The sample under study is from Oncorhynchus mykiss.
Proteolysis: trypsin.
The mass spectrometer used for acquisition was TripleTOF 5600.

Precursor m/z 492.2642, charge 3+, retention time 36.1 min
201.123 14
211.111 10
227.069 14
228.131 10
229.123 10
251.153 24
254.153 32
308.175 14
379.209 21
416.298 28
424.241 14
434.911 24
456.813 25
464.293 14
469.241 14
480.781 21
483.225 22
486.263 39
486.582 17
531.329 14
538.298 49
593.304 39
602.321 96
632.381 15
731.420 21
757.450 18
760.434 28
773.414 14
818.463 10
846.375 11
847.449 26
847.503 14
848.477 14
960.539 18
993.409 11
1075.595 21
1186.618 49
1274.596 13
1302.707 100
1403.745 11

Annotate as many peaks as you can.
int. TV: 201.123
b3-H2O: 254.153
y5-NH3++: 308.175
y3: 416.298
y7++: 424.241
y8++: 480.781
precursor-H2O+++: 486.263
y4: 531.329
y9++: 538.298
y10-H2O++: 593.304
y10++: 602.321
y5: 632.381
y6: 760.434
y7: 847.449
y8: 960.539
y9: 1075.595
y10-NH3: 1186.618
y11: 1302.707
y12: 1403.745

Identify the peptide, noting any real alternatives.
  ATVQDLSQTDKLR | 0.99

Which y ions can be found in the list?
y3, y4, y5, y6, y7, y8, y9, y10, y11 and y12.

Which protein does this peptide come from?
Plectin b (A0A8C7UZJ9), residues 3565 to 3577; it is shared, with other genes numbering 12.

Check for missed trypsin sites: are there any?
Yes; the enzyme missed 1, after K11.